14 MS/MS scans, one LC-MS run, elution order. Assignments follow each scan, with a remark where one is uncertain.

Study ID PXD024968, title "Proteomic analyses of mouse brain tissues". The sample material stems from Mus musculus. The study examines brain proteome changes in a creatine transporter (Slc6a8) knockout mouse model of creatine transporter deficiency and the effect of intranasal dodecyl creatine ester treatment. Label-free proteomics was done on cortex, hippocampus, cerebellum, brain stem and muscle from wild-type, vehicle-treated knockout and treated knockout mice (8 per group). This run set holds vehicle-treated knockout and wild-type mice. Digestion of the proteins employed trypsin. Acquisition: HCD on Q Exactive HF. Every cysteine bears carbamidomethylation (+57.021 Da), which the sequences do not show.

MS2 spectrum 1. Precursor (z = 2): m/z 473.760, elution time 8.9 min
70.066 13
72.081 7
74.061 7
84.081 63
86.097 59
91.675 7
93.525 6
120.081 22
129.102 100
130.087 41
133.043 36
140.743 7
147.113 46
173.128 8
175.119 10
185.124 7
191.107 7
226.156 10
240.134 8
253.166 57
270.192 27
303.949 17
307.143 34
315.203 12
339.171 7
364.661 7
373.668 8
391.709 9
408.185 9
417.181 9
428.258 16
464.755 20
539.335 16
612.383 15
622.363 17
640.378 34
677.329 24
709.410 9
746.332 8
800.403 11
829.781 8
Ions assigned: 147.113 is y_1 +K, 307.143 is y_2 +C, 677.329 is y_6, 339.171 is y_6++, 270.192 is b_2 +LR, 539.335 is b_5 +PTA, 640.378 is b_6 +T, 800.403 is b_7 +C, 129.102 is y_1-H2O, 130.087 is y_1-NH3, 253.166 is b_2-NH3, 622.363 is b_6-H2O, 612.383 is a_6, 464.755 is prec-H2O++, 70.066 is imm(P), 74.061 is imm(T), 84.081 is imm(K-NH3), 86.097 is imm(L/I), 133.043 is imm(C(cam))
Top candidate: LRPTATCK
Reliability: 99%
Other contenders: none found

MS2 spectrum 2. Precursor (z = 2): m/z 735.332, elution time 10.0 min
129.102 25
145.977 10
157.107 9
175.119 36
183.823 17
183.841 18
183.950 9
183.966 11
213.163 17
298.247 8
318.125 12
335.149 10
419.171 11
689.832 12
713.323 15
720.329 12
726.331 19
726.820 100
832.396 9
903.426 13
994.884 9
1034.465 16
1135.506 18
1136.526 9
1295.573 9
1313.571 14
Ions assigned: 175.119 is y_1 +R, 335.149 is y_2 +C, 1313.571 is y_13, 832.396 is b_9, 903.426 is b_10 +A, 1034.465 is b_11 +M, 1135.506 is b_12 +T, 157.107 is y_1-H2O, 318.125 is y_2-NH3, 419.171 is y_3-NH3, 726.331 is prec-H2O++, 726.820 is prec-NH3++
Top candidate: RASSQSSAGAMTCR
Reliability: 90%
Other contenders: none found

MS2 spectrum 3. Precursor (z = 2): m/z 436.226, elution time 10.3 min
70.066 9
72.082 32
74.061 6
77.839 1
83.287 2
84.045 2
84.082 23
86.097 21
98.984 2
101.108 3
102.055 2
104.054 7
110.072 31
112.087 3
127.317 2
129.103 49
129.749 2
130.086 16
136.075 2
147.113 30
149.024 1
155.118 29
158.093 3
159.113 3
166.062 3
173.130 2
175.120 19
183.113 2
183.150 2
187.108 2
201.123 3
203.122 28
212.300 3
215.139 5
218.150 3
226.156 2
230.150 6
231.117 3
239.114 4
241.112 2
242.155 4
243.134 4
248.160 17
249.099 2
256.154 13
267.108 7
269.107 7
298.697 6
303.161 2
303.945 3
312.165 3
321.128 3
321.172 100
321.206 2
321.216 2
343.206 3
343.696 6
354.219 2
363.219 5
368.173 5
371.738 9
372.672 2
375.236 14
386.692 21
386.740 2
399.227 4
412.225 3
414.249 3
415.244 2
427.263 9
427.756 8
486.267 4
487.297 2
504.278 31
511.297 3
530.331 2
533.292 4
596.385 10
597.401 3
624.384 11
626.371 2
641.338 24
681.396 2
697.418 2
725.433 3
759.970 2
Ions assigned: 175.120 is y_1 +R, 375.236 is y_3 +TV, 504.278 is y_4 +E, 641.338 is y_5 +H, 321.172 is y_5++, 386.692 is y_6++ +M, 231.117 is b_2 +VM, 368.173 is b_3 +H, 158.093 is y_1-NH3, 486.267 is y_4-H2O, 312.165 is y_5-H2O++, 203.122 is a_2, 173.130 is internal TV-CO, 183.113 is internal TV-H2O, 201.123 is internal TV, 239.114 is internal HE-CO, 241.112 is internal MH-CO, 249.099 is internal HE-H2O, 267.108 is internal HE, 269.107 is internal MH, 72.082 is imm(V), 74.061 is imm(T), 84.045 is imm(E-H2O), 102.055 is imm(E), 104.054 is imm(M), 110.072 is imm(H), 112.087 is imm(R-NH3)
Top candidate: VMHETVR
Reliability: 95%
Other contenders: none found

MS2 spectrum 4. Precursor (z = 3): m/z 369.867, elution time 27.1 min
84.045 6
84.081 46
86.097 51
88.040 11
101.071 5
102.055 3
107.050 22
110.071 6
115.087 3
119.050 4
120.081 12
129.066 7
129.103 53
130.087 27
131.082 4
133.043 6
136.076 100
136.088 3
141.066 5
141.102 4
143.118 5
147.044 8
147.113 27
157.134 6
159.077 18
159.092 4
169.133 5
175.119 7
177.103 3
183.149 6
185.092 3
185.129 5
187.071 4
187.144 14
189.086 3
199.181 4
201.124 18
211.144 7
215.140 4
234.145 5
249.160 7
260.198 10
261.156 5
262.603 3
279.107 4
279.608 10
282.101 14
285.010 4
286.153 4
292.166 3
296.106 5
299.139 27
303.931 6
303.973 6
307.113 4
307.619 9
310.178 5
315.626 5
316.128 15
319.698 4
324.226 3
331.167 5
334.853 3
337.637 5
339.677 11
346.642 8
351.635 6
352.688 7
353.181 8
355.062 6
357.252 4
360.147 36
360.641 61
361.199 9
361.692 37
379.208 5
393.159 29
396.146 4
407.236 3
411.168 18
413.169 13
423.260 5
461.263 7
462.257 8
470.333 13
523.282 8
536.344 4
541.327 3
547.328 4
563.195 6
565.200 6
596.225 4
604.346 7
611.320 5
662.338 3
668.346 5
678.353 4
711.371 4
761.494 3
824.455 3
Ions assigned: 147.113 is y_1 +K, 260.198 is y_2 +I, 187.144 is y_3++ +I, 470.333 is y_4 +P, 761.494 is y_6 +YK, 461.263 is y_7++ +C, 187.071 is b_2 +DA, 129.103 is y_1-H2O, 130.087 is y_1-NH3, 88.040 is a_1, 159.077 is a_2, 324.226 is internal PII, 84.081 is imm(K-NH3), 86.097 is imm(L/I), 133.043 is imm(C(cam)), 136.076 is imm(Y)
Top candidate: DACYKPIIK
Reliability: 99%
Other contenders: none found

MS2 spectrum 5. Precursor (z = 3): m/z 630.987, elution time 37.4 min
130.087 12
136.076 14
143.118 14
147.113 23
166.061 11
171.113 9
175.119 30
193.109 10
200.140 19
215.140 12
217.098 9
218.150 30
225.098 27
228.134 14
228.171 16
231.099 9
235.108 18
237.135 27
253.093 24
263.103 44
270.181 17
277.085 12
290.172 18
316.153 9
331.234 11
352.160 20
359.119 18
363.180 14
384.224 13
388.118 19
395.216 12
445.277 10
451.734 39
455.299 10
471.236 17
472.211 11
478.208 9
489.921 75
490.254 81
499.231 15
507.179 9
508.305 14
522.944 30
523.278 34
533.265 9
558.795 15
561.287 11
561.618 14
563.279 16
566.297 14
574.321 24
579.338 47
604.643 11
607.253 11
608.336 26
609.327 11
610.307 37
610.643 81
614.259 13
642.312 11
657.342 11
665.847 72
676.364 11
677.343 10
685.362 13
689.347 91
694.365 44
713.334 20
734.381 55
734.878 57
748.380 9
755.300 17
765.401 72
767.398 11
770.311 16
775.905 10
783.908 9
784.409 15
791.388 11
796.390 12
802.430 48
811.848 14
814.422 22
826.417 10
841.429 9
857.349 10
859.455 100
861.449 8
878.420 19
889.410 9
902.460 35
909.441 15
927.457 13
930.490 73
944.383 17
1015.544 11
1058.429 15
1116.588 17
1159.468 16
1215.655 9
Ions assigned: 147.113 is y_1 +K, 218.150 is y_2 +A, 331.234 is y_3 +I, 445.277 is y_4 +N, 574.321 is y_5 +E, 689.347 is y_6 +D, 802.430 is y_7 +L, 859.455 is y_8 +G, 930.490 is y_9 +A, 228.171 is b_2 +VK, 455.299 is b_4 +NL, 130.087 is y_1-NH3, 200.140 is y_2-H2O, 359.119 is internal DEN, 507.179 is internal TEEM[+15.9949]
Top candidate: VKNLTEEM[+15.9949]AGLDENIAK
Reliability: 99%
Other contenders: none found

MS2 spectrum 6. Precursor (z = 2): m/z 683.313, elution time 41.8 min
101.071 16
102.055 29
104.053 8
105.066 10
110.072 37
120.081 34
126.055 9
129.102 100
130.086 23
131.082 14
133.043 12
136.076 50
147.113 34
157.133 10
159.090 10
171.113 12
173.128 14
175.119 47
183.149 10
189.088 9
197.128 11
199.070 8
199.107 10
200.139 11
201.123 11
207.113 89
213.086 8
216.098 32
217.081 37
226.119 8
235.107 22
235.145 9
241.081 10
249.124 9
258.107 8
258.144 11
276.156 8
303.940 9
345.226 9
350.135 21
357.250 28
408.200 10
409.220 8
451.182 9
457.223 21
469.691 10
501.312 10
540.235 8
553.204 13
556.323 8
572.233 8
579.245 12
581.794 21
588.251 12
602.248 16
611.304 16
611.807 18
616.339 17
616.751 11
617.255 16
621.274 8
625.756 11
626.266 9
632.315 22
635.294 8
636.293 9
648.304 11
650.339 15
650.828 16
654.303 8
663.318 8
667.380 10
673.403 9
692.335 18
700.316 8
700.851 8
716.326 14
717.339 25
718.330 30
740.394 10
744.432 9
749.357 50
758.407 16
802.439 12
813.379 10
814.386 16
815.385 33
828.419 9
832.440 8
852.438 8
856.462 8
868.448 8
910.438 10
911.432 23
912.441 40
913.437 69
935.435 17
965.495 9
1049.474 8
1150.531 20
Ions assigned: 175.119 is y_1 +R, 409.220 is y_3 +SF, 692.335 is y_6 +PGE, 749.357 is y_7 +G, 935.435 is y_8 +W, 1049.474 is y_9 +N, 1150.531 is y_10 +T, 216.098 is b_2 +SQ, 199.070 is b_2-NH3, 101.071 is imm(Q), 102.055 is imm(E), 120.081 is imm(F), 159.090 is imm(W)
Top candidate: SQTNWGPGESFR
Reliability: 90%
Other contenders: none found

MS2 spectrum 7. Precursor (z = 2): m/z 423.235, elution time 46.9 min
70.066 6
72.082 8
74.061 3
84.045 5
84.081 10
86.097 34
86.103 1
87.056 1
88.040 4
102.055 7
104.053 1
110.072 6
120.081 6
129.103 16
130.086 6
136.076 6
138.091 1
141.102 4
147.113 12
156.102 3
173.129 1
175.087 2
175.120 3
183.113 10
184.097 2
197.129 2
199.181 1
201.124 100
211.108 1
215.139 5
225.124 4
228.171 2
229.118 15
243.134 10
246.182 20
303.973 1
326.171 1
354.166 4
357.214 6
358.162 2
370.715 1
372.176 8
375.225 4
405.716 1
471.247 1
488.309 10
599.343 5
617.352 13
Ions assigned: 147.113 is y_1 +K, 246.182 is y_2 +V, 375.225 is y_3 +E, 488.309 is y_4 +L, 617.352 is y_5 +E, 229.118 is b_2 +DL, 358.162 is b_3 +E, 471.247 is b_4 +L, 129.103 is y_1-H2O, 130.086 is y_1-NH3, 228.171 is y_2-H2O, 357.214 is y_3-H2O, 599.343 is y_5-H2O, 211.108 is b_2-H2O, 88.040 is a_1, 201.124 is a_2, 215.139 is internal LE-CO, 225.124 is internal LE-H2O, 243.134 is internal LE, 354.166 is internal ELE-H2O, 372.176 is internal ELE, 72.082 is imm(V), 84.045 is imm(E-H2O), 84.081 is imm(K-NH3), 86.097 is imm(L/I), 102.055 is imm(E)
Top candidate: DLELEVK
Reliability: 99%
Other contenders: none found

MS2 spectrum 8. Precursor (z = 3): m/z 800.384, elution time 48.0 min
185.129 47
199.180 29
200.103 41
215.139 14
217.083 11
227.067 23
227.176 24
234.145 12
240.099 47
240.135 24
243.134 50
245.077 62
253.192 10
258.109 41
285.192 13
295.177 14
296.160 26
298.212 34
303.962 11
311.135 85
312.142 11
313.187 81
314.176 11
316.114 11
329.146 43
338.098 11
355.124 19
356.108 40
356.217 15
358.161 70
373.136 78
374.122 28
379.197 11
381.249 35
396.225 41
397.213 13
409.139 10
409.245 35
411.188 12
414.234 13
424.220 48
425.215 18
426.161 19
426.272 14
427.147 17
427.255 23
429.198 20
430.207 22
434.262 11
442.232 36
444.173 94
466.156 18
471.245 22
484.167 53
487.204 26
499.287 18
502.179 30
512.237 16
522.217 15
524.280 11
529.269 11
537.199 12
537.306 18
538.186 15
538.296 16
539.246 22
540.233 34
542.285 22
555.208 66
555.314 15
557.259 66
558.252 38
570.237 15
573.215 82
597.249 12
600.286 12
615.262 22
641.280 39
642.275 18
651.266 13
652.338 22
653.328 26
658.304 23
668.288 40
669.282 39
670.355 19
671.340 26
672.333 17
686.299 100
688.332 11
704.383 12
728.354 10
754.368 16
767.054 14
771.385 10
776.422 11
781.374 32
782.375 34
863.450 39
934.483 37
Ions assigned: 234.145 is y_2 +SK, 434.262 is y_4 +TV, 776.422 is y_7 +NVE, 863.450 is y_8 +S, 934.483 is y_9 +A, 240.135 is b_2-H2O
Top candidate: EKSEMKM[+15.9949]EIDDLASNVETVSK
Reliability: 50%
Other contenders: EKSEM[+15.9949]KMEIDDLASNVETVSK (40%)

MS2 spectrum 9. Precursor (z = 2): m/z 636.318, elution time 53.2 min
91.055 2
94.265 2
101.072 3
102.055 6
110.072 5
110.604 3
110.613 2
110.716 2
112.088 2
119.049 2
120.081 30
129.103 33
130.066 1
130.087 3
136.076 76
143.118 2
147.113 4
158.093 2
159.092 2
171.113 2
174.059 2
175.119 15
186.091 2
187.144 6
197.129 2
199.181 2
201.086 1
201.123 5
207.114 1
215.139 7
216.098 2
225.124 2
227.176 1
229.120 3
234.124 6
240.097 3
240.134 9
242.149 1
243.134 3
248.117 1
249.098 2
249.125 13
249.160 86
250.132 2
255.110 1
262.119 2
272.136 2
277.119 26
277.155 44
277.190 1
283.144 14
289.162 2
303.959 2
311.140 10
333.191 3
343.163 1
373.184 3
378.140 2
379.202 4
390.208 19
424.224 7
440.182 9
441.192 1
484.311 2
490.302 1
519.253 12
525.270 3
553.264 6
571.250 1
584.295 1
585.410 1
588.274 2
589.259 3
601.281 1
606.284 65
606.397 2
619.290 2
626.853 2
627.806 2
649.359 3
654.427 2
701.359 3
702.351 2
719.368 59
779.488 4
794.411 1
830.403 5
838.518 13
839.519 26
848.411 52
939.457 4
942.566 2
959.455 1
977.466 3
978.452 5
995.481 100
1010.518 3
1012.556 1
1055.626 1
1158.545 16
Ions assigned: 175.119 is y_1 +R, 289.162 is y_2 +N, 390.208 is y_3 +T, 519.253 is y_4 +E, 606.284 is y_5 +S, 719.368 is y_6 +I, 848.411 is y_7 +E, 995.481 is y_8 +F, 1158.545 is y_9 +Y, 277.155 is b_2 +IY, 424.224 is b_3 +F, 553.264 is b_4 +E, 158.093 is y_1-NH3, 272.136 is y_2-NH3, 373.184 is y_3-NH3, 588.274 is y_5-H2O, 589.259 is y_5-NH3, 701.359 is y_6-H2O, 830.403 is y_7-H2O, 977.466 is y_8-H2O, 978.452 is y_8-NH3, 249.160 is a_2, 525.270 is a_4, 627.806 is prec-NH3++, 201.123 is internal IS, 215.139 is internal EI-CO, 216.098 is internal TN, 225.124 is internal EI-H2O, 243.134 is internal EI, 249.125 is internal FE-CO, 277.119 is internal FE, 283.144 is internal YF-CO, 311.140 is internal YF, 440.182 is internal YFE, 102.055 is imm(E), 112.088 is imm(R-NH3), 120.081 is imm(F), 136.076 is imm(Y)
Top candidate: IYFEISETNR
Reliability: 99%
Other contenders: none found

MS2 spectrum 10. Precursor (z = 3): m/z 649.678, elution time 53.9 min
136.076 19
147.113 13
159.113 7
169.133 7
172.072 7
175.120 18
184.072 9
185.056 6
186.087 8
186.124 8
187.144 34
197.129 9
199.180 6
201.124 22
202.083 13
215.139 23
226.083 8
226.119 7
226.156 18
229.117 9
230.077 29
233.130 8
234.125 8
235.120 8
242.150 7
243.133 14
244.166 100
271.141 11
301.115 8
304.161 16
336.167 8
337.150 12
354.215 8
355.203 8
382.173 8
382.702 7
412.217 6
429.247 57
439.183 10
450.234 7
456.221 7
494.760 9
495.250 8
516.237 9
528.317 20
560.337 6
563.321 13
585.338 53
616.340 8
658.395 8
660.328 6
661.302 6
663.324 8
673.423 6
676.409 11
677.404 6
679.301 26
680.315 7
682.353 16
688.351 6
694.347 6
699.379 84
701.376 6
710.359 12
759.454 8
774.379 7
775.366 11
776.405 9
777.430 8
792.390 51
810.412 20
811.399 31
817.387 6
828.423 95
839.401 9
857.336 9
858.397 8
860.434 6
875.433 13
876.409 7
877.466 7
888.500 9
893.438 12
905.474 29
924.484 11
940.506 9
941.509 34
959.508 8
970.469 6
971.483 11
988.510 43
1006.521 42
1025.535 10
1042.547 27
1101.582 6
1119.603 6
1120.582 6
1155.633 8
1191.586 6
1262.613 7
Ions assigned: 147.113 is y_1 +K, 244.166 is y_2 +P, 429.247 is y_4 +GQ, 528.317 is y_5 +V, 585.338 is y_6 +G, 699.379 is y_7 +N, 828.423 is y_8 +E, 941.509 is y_9 +I, 1042.547 is y_10 +T, 1155.633 is y_11 +L, 230.077 is b_2 +ND, 516.237 is b_5 +TGK, 679.301 is b_6 +Y, 792.390 is b_7 +I, 905.474 is b_8 +L, 1006.521 is b_9 +T, 1119.603 is b_10 +I, 710.359 is b_13++ +ENG, 226.156 is y_2-H2O, 354.215 is y_3-H2O, 355.203 is y_3-NH3, 412.217 is y_4-NH3, 682.353 is y_7-NH3, 810.412 is y_8-H2O, 811.399 is y_8-NH3, 924.484 is y_9-NH3, 1025.535 is y_10-NH3, 661.302 is b_6-H2O, 774.379 is b_7-H2O, 775.366 is b_7-NH3, 988.510 is b_9-H2O, 494.760 is b_9-H2O++, 495.250 is b_9-NH3++, 202.083 is a_2, 172.072 is internal NG, 186.087 is internal GQ, 186.124 is internal GK, 187.144 is internal LT-CO, 197.129 is internal LT-H2O, 215.139 is internal LT, 226.119 is internal QP, 243.133 is internal IE, 271.141 is internal NGV, 301.115 is internal ENG, 450.234 is internal TGKY, 136.076 is imm(Y)
Top candidate: NDTGKYILTIENGVGQPK
Reliability: 99%
Other contenders: none found

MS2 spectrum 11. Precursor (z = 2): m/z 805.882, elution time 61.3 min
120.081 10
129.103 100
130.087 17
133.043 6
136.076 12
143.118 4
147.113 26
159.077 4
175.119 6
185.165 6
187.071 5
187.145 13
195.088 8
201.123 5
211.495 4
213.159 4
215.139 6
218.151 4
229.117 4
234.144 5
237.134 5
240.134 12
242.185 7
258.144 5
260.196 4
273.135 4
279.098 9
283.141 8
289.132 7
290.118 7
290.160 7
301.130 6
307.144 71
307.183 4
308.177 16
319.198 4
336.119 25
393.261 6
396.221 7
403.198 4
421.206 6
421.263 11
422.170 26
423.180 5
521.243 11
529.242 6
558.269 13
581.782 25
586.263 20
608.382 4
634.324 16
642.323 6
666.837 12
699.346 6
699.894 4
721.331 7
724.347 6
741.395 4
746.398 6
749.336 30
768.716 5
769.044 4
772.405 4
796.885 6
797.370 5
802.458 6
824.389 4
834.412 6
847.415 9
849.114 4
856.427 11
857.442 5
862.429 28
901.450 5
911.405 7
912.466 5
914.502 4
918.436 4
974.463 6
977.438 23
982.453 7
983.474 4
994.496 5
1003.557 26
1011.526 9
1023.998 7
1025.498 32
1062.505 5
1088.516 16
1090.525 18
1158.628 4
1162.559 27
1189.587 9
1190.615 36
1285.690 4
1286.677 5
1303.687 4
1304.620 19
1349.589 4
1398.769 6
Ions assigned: 147.113 is y_1 +K, 307.144 is y_2 +C, 422.170 is y_3 +D, 521.243 is y_4 +V, 634.324 is y_5 +I, 862.429 is y_7 +LD, 1025.498 is y_8 +Y, 1162.559 is y_9 +H, 581.782 is y_9++, 666.837 is y_11++ +GI, 724.347 is y_12++ +D, 279.098 is b_2 +YD, 336.119 is b_3 +G, 586.263 is b_5 +IH, 977.438 is b_8 +YLD, 1090.525 is b_9 +I, 1189.587 is b_10 +V, 1304.620 is b_11 +D, 129.103 is y_1-H2O, 130.087 is y_1-NH3, 289.132 is y_2-H2O, 290.118 is y_2-NH3, 558.269 is a_5, 797.370 is prec-NH3++, 185.165 is internal IV-CO, 201.123 is internal LD-CO, 213.159 is internal IV, 229.117 is internal LD, 273.135 is internal HY-CO, 301.130 is internal HY, 529.242 is internal HYLD, 133.043 is imm(C(cam)), 136.076 is imm(Y)
Top candidate: YDGIHYLDIVDCK
Reliability: 99%
Other contenders: none found

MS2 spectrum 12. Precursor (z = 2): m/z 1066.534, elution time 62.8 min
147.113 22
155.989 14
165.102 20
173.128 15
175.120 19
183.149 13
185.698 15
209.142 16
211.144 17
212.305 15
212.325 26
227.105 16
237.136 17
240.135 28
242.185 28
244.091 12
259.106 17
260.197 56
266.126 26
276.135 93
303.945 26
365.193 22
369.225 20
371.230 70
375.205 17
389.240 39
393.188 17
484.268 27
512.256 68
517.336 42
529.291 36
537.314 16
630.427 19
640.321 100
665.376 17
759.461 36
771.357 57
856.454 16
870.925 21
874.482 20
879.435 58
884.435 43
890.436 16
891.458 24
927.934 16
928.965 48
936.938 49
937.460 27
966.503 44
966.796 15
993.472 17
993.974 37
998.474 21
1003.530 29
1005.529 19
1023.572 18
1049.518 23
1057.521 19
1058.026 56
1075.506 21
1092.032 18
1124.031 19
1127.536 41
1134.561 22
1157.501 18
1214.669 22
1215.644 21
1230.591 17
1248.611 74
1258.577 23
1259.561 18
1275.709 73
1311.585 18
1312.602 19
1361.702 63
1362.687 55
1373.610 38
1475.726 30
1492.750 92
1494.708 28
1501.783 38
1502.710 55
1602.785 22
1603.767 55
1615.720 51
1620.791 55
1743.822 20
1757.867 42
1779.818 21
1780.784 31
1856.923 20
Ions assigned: 147.113 is y_1 +K, 260.197 is y_2 +L, 389.240 is y_3 +E, 517.336 is y_4 +K, 630.427 is y_5 +L, 759.461 is y_6 +E, 874.482 is y_7 +D, 1005.529 is y_8 +M, 1134.561 is y_9 +E, 1248.611 is y_10 +N, 1361.702 is y_11 +L, 1492.750 is y_12 +M, 1620.791 is y_13 +Q, 1757.867 is y_14 +H, 879.435 is y_14++, 1856.923 is y_15 +V, 928.965 is y_15++, 276.135 is b_2 +FQ, 375.205 is b_3 +V, 512.256 is b_4 +H, 640.321 is b_5 +Q, 771.357 is b_6 +M, 884.435 is b_7 +L, 998.474 is b_8 +N, 1127.536 is b_9 +E, 1258.577 is b_10 +M, 1373.610 is b_11 +D, 1615.720 is b_13 +EL, 1743.822 is b_14 +K, 936.938 is b_15++ +E, 993.472 is b_16++ +L, 242.185 is y_2-H2O, 371.230 is y_3-H2O, 1230.591 is y_10-H2O, 1475.726 is y_12-NH3, 1602.785 is y_13-H2O, 1603.767 is y_13-NH3, 870.925 is y_14-NH3++, 259.106 is b_2-NH3, 927.934 is b_15-H2O++, 484.268 is a_4, 856.454 is a_7, 1057.521 is prec-H2O++, 1058.026 is prec-NH3++, 209.142 is internal VH-CO, 237.136 is internal VH, 244.091 is internal NE, 266.126 is internal HQ, 365.193 is internal QVH, 993.974 is b_16++ M+1
Top candidate: FQVHQMLNEMDELKELK
Reliability: 99%
Other contenders: none found

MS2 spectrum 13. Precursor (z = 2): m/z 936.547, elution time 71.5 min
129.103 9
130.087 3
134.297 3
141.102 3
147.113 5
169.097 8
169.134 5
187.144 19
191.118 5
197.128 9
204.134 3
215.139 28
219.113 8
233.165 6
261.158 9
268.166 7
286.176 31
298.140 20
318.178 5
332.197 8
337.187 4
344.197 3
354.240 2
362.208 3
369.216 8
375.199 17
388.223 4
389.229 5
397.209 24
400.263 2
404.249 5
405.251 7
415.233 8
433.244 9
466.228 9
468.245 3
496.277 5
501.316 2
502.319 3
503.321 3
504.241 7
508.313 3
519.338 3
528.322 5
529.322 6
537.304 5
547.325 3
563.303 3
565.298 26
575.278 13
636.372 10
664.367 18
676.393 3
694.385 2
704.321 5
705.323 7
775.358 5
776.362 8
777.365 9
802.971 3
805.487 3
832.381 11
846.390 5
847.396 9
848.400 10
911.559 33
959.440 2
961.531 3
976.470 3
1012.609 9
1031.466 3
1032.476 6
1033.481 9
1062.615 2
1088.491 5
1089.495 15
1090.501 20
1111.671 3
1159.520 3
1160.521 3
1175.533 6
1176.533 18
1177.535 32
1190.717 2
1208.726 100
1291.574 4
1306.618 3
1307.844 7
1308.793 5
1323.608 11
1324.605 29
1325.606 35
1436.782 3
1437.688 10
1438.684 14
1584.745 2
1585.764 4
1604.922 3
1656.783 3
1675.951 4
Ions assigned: 147.113 is y_1 +K, 404.249 is y_4 +SGL, 503.321 is y_5 +V, 911.559 is y_9, 1012.609 is y_10 +T, 1111.671 is y_11 +V, 1208.726 is y_12 +P, 1604.922 is y_16, 802.971 is y_16++, 1675.951 is y_17 +A, 197.128 is b_2 +VP, 268.166 is b_3 +A, 565.298 is b_6 +PAE, 664.367 is b_7 +V, 961.531 is b_10 +PVT, 129.103 is y_1-H2O, 130.087 is y_1-NH3, 1190.717 is y_12-H2O, 169.134 is a_2, 537.304 is a_6, 636.372 is a_7, 298.140 is internal PAE, 337.187 is internal PAPA, 397.209 is internal PAEV, 466.228 is internal PAPAE, 508.313 is internal PPTLV
Top candidate: VPAPAEVPVTPPTLVSGLK
Reliability: 99%
Other contenders: none found

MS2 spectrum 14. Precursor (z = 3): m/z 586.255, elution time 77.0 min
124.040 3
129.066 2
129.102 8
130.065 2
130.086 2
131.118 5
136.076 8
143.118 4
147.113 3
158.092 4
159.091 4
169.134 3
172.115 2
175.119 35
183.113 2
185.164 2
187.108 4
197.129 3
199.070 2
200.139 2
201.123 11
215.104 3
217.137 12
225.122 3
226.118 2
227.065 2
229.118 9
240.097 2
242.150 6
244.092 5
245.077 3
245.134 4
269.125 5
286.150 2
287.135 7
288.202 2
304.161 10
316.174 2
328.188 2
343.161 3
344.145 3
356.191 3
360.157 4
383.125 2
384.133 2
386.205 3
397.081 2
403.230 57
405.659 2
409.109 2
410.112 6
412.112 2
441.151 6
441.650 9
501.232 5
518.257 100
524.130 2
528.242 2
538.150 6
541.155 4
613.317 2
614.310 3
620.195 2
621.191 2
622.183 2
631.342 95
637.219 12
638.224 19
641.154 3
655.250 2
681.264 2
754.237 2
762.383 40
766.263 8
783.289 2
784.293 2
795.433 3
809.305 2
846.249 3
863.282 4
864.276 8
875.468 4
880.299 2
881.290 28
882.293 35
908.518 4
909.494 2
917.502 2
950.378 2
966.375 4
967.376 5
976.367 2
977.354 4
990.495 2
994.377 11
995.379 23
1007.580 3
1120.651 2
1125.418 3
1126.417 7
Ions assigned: no ion series assigned
Top candidate: no reliable match